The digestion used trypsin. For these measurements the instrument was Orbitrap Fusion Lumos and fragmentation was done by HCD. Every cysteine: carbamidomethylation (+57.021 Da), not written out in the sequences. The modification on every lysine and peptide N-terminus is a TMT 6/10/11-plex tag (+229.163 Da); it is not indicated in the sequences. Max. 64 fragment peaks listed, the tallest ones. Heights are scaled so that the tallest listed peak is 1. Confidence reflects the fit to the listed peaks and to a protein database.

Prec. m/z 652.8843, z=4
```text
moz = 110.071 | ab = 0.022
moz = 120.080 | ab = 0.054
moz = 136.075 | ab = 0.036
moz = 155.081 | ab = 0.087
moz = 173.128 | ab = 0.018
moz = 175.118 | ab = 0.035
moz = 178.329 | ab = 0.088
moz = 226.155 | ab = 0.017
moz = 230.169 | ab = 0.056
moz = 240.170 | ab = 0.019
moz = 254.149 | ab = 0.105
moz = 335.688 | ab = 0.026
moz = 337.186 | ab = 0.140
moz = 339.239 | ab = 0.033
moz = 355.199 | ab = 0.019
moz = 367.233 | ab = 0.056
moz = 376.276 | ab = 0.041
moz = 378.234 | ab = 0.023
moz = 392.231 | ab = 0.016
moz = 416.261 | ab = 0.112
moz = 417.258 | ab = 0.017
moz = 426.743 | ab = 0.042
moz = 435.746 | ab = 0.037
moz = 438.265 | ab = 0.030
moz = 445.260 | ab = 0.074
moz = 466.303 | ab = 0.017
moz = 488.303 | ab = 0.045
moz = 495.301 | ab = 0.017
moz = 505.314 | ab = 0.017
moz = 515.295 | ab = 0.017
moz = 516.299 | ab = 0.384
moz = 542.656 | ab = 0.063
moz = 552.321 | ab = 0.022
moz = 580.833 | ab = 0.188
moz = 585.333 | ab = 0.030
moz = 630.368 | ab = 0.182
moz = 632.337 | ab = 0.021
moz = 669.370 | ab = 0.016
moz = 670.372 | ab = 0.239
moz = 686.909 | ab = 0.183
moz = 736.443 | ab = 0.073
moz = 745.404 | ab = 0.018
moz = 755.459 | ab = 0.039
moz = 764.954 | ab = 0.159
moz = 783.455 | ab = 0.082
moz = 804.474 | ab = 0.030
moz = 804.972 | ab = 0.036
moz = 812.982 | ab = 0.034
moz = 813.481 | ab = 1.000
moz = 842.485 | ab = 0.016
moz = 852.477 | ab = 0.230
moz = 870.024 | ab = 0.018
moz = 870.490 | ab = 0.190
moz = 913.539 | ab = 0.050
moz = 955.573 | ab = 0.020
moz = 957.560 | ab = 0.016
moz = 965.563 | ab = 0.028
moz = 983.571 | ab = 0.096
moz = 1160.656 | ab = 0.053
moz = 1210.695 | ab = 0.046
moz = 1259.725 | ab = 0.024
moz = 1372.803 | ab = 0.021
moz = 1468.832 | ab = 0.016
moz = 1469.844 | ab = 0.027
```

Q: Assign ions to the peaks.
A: y14++ 813.481; b3 516.299; b5 670.372; b7-H2O 852.477; b7 870.490; y9++ 580.833; y11++ 686.909; y10++ 630.368; y13++ 764.954; y4 416.261; internal PGV 254.149; b8 983.571; internal PG 155.081; b6 783.455; b2 445.260; y12++ 736.443; y14+++ 542.656; internal LPGV 367.233; tag ion 230.169; y9 1160.656; y16++ 913.539; a3 488.303; a6 755.459; y14-NH3++ 804.972; y1 175.118; y14-H2O++ 804.474; b8-H2O 965.563; y10 1259.725; y8++ 552.321; y11 1372.803; y6 632.337; a8 955.573; internal PGIS 355.199; y15++ 870.024; y7++ 495.301; internal PGVLV 466.303

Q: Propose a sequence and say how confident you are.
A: SQAPGISLPGVLVGNKTDLAGR, probability 0.99

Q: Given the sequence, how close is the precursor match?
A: By calculation the m/z is 652.8851, which means an error of -1.3 ppm.

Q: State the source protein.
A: Intraflagellar transport protein 27 homolog (IFT27, Q9BW83), residues 109 to 130.

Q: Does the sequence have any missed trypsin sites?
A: Missed cleavages: 1; C-terminal to K16.

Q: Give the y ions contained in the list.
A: y1, y4, y6, y7, y8, y9, y10, y11, y12, y13, y14, y15 and y16.